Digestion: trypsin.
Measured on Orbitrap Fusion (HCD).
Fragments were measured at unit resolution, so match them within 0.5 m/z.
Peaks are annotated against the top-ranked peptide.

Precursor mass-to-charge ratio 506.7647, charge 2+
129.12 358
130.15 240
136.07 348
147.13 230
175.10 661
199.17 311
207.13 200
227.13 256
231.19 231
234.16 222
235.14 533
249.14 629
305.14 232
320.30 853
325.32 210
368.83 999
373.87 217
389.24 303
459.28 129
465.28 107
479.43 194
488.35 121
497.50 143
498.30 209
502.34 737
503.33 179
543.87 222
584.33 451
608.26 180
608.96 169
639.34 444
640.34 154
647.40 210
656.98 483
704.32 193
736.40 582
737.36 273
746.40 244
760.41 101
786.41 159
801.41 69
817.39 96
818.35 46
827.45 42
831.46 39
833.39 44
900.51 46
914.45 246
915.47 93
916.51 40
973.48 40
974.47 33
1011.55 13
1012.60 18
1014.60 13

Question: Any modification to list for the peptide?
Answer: No modification to report.

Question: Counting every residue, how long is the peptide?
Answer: 8 residues in total.

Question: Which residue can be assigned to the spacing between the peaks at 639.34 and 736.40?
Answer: The gap comes to 97.06. The residue that fits is proline (P), residue mass 97.05.

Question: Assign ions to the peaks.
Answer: 175.10: y1, 389.24: y3, 502.34: y4, 639.34: y5, 320.30: y5++, 736.40: y6, 368.83: y6++, 249.14: a2, 503.33: y4 iso1, 640.34: y5 iso1, 737.36: y6 iso1

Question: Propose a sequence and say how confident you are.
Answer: EFPHLVDR, probability 98%

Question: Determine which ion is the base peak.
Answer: The peak at m/z 368.83 is the ion y6++, which here means the last 6 residues (PHLVDR), charge 2+.

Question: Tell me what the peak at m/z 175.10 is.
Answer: Identity of m/z 175.10: y1 - the last residue (R), charge 1+.